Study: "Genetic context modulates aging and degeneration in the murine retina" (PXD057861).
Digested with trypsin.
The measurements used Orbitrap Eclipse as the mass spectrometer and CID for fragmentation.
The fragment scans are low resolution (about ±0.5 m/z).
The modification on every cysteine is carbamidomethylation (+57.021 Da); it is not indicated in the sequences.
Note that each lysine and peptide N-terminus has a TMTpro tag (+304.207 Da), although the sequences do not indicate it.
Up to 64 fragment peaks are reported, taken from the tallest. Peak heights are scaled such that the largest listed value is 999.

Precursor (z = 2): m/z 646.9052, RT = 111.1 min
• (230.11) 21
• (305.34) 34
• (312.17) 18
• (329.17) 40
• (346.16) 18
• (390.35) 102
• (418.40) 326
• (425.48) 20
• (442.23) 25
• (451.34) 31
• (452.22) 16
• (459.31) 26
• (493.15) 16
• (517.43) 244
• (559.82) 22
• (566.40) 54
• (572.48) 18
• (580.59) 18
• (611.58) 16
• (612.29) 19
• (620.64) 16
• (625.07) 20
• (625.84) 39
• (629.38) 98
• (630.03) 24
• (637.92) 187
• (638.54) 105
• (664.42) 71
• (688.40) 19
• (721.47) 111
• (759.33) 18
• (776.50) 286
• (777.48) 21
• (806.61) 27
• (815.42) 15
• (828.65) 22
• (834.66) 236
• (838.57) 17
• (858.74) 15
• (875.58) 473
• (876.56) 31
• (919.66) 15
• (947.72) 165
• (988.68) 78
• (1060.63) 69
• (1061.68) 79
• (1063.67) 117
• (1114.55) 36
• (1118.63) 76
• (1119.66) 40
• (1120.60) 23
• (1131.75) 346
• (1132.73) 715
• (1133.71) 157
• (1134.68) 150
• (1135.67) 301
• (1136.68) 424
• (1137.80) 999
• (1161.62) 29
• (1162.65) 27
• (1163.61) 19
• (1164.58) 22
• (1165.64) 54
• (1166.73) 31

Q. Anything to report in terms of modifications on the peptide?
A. Nope.

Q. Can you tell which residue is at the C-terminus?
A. R = arginine.

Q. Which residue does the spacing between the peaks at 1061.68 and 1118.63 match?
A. The spacing comes out at 56.95. That corresponds to glycine (G), residue mass 57.02.

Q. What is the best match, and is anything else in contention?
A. LVFGLLNGR
Certainty: very high

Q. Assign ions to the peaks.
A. y4 = 459.31 | y4++ = 230.11 | y6 +GL = 629.38 | y7 +F = 776.50 | y8 +V = 875.58 | b1 +L = 418.40 | b2 +V = 517.43 | b3 +F = 664.42 | b4 +G = 721.47 | b5 +L = 834.66 | b6 +L = 947.72 | b7 +N = 1061.68 | b8 +G = 1118.63 | y3-NH3 = 329.17 | y4-NH3 = 442.23 | a1 = 390.35 | a5 = 806.61 | parent-H2O++ = 637.92 | y7 isotope = 777.48 | y8 isotope = 876.56 | b8 isotope = 1119.66

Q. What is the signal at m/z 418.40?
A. m/z 418.40 represents b1, namely the first residue (L), charge 1+.

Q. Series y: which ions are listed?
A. y4, y6, y7 and y8.

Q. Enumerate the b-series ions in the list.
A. b1, b2, b3, b4, b5, b6, b7 and b8.

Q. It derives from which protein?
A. Purine nucleoside phosphorylase (Pnp, P23492), residues 68 to 76; number of other genes with the same peptide: 2.